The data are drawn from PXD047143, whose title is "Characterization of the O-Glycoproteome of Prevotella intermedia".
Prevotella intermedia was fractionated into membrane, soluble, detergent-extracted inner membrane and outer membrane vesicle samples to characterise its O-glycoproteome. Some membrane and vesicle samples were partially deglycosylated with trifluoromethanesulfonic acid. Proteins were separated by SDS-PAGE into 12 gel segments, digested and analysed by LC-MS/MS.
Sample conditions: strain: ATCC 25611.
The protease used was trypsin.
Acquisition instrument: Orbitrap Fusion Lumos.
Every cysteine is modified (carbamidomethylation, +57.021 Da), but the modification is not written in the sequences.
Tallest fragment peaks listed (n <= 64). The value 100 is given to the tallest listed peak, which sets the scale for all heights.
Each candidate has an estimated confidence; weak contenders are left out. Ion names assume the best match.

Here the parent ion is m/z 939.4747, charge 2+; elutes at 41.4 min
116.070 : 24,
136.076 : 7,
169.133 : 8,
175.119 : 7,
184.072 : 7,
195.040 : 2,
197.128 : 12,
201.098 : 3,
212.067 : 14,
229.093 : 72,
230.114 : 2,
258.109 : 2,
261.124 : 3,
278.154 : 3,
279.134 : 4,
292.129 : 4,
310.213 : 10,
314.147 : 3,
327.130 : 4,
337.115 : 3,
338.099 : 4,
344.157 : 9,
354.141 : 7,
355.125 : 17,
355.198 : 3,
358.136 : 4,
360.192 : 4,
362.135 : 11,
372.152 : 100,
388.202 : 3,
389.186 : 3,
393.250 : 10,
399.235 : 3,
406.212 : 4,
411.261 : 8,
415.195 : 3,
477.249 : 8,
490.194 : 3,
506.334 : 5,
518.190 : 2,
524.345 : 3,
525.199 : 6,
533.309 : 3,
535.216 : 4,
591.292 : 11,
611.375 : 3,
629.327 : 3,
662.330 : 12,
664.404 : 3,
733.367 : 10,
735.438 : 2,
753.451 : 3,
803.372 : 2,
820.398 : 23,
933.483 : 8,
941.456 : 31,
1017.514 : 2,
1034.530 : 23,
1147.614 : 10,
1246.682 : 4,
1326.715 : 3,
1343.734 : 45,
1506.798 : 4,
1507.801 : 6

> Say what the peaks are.
y2 (278.154); y3 (406.212); y4 (477.249); y5 (591.292); y6 (662.330); y7 (733.367); y8 (820.398); y9 (933.483); y10 (1034.530); y11 (1147.614); b2 (229.093); b3 (358.136); y2-NH3 (261.124); y3-H2O (388.202); y3-NH3 (389.186); y8-NH3 (803.372); b2-NH3 (212.067); a2 (201.098); int SAA (230.114); int NAQ (314.147); int SAAN (344.157); Imm-Y (136.076)

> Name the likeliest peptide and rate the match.
NNEYPLITISAANAQMK, probability 99%

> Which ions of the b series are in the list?
b2 and b3.

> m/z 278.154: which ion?
At m/z 278.154 the ion is y2, which denotes the last 2 residues (MK), charge 1+.